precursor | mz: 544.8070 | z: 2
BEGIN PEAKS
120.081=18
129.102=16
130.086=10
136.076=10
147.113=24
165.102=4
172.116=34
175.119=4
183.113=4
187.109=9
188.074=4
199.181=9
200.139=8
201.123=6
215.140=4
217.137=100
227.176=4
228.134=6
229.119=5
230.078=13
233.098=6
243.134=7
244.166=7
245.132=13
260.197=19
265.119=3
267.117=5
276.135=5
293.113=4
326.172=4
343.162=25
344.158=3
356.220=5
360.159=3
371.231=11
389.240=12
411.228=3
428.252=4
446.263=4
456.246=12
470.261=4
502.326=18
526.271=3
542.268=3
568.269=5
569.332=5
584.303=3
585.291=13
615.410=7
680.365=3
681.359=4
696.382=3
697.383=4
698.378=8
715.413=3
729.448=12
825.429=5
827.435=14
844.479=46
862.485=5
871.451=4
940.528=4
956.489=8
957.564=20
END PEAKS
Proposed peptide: MLDNIIEIK
Estimated probability: 99%
Alternatives: none
Calculated mass: 1087.5947 Da
Precursor mass error: +4.3 ppm
Backbone bonds with an ion: 8 of 8
Precursor neutral mass: 1087.599 Da
Assignments: a2 at 217.137 | y7 at 844.479 | internal-LDN at 343.162 | y1 at 147.113 | y8 at 957.564 | y2 at 260.197 | y4 at 502.326 | y1-18 at 129.102 | internal-DN at 230.078 | b2 at 245.132 | internal-LDNI at 456.246 | y3 at 389.240 | y6 at 729.448 | y3-18 at 371.231 | y1-17 at 130.086 | internal-II-28 at 199.181 | internal-NI-28 at 200.139 | internal-IE at 243.134 | y5 at 615.410 | internal-NI at 228.134 | internal-LD-28 at 201.123 | internal-LD at 229.119 | internal-IIE at 356.220 | internal-NIIE at 470.261 | internal-II at 227.176 | internal-IE-28 at 215.140 | y8-17 at 940.528 | b3 at 360.159

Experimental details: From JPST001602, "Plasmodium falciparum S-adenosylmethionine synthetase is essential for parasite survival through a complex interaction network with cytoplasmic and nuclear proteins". Experimental condition: organism: Plasmodium falciparum; strain: NF54; extract: streptavidin pull-down of biotinylated proteins; method: nanoLC-MS/MS Orbitrap Exploris 480 DDA positive mode. Digested with trypsin. The fragmentation method was HCD.